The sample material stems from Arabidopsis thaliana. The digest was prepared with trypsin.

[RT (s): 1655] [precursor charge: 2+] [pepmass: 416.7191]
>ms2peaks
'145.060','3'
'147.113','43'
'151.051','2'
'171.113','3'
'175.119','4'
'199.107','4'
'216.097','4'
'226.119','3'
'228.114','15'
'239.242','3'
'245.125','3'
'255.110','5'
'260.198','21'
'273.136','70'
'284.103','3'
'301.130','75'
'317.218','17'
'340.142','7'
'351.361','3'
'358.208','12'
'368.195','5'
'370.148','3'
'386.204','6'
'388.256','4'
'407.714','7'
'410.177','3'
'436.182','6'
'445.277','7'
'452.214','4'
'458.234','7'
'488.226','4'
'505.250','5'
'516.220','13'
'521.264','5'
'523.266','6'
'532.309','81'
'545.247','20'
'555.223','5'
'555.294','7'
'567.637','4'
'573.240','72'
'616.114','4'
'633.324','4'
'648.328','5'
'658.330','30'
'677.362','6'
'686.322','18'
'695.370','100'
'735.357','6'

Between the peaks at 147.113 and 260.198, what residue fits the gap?
It works out to 113.085, which fits leucine or isoleucine (L/I) (residue mass 113.084).

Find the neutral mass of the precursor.
831.424 Da, i.e. (m/z − 1.00728) × 2.

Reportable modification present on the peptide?
None to report.

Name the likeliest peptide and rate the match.
1) HYSGAGLK, 0.99

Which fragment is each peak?
695.370 [y7]; 532.309 [y6]; 301.130 [b2]; 573.240 [b6]; 273.136 [a2]; 147.113 [y1]; 658.330 [a7]; 260.198 [y2]; 545.247 [a6]; 686.322 [b7]; 317.218 [y3]; 516.220 [b5]; 445.277 [y5]; 407.714 [prec-H2O²⁺]; 677.362 [y7-H2O]; 216.097 [internal SGA]; 388.256 [y4]; 488.226 [a5]; 370.148 [b3-H2O]; 145.060 [internal SG]; 171.113 [internal GL]

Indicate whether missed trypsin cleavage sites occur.
The peptide contains none.

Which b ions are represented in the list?
b2, b5, b6 and b7.

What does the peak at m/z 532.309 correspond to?
m/z 532.309, ion y6, the last 6 residues (SGAGLK), charge 1+.

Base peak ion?
m/z 695.370 is assigned as y7, that is, the last 7 residues (YSGAGLK), charge 1+.